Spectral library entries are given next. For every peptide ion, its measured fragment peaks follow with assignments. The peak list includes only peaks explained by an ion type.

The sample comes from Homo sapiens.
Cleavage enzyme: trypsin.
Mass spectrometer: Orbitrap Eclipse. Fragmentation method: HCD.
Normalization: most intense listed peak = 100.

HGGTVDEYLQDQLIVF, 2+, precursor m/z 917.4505
120.081   29 "immonium F"
136.076   20 "immonium Y"
244.093   26 "int. QD"
265.156   17 "y2"
486.724   55 "b9(2+)"
608.270   26 "b11(2+)"
696.303   18 "b7"
728.837   46 "b13(2+)"
859.367   81 "b8"
972.452   100 "b9"
1100.500   28 "b10"
1215.522   24 "b11"
1343.595   45 "b12"
1456.688   53 "b13"
Reliability: high